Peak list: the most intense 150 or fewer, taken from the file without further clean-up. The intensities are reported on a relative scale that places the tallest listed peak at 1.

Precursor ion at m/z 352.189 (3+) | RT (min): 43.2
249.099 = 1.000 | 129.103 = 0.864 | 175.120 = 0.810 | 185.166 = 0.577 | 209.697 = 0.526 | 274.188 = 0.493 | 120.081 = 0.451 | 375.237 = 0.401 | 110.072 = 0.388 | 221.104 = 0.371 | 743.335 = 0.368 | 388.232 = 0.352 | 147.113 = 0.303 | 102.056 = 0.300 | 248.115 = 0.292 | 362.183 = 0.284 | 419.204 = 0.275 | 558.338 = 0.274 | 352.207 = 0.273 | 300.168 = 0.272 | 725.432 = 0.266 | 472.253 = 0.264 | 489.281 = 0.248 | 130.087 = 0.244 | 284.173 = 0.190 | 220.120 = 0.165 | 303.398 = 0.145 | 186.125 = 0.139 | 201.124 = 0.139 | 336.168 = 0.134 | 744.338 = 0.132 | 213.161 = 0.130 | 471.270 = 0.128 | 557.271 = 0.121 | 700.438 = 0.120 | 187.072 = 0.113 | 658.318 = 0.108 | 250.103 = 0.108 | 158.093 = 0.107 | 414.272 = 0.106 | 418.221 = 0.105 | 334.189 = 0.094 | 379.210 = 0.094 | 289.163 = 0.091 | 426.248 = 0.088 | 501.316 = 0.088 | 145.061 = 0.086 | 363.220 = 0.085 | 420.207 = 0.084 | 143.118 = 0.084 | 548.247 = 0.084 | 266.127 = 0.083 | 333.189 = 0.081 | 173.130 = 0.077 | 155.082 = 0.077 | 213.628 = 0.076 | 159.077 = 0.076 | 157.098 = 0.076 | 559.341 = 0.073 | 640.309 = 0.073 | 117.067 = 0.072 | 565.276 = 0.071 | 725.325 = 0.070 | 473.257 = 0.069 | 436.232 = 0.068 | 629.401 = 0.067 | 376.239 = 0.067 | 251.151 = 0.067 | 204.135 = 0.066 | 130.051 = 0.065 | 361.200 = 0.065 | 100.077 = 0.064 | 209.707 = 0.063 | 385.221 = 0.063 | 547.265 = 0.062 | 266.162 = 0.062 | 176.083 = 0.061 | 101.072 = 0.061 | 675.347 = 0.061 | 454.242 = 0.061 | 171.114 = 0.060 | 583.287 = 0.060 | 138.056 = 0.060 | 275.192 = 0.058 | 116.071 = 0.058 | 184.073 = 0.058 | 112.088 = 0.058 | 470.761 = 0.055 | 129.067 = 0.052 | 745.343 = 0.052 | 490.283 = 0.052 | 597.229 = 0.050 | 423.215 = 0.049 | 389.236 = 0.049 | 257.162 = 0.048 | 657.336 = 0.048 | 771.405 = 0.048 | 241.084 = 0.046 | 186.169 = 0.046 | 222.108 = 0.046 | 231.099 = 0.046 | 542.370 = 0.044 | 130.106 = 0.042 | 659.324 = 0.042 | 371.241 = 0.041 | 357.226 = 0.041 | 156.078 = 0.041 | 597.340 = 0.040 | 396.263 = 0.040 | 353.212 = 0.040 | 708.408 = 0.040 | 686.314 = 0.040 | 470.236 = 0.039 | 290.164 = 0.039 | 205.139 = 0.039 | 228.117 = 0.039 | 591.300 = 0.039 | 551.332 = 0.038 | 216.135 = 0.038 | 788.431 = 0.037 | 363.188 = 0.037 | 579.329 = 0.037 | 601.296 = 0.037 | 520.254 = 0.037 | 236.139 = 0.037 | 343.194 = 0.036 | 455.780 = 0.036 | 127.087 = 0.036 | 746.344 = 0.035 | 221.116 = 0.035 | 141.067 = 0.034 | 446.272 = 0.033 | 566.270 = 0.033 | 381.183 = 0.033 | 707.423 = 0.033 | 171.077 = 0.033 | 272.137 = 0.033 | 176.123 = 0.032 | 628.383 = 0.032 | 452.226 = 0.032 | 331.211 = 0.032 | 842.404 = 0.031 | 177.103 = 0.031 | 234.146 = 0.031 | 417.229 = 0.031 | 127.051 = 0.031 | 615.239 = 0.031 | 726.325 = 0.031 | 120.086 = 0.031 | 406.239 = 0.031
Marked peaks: {"147.113": "y1 +K", "284.173": "y2 +H", "470.236": "y4 +AD", "557.271": "y5 +S", "686.314": "y6 +E", "743.335": "y7 +G", "842.404": "y8 +V", "213.161": "b2 +VI", "129.103": "y1-H2O", "130.087": "y1-NH3", "266.162": "y2-H2O", "452.226": "y4-H2O", "725.325": "y7-H2O", "185.166": "a2", "102.056": "Imm-E", "110.072": "Imm-H", "130.106": "y1-H2O isotope", "186.169": "a2 isotope", "726.325": "y7-H2O isotope", "744.338": "y7 isotope", "745.343": "y7 2nd isotope", "746.344": "y7 3rd isotope"}
Top candidate: VIVGESADHK
Reliability: near certain
Modified residues: none
Molecular formula: C45H75N13O16
Calculated monoisotopic mass: 1053.5455 Da
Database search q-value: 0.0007
Organism: Drosophila melanogaster
Precursor neutral mass: 1053.545 Da
Order not fixed by the main ion series: V1-I2, A7-D8

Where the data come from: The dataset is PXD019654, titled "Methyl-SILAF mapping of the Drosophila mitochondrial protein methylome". Organism(s): Drosophila melanogaster. Larvae grown on holidic food with light or isotope-labelled serine; total larval proteins reduced, alkylated, trypsin-digested, desalted on C18; LC-MS/MS on Q Exactive HF. The protease used was trypsin. Spectra were acquired by HCD fragmentation.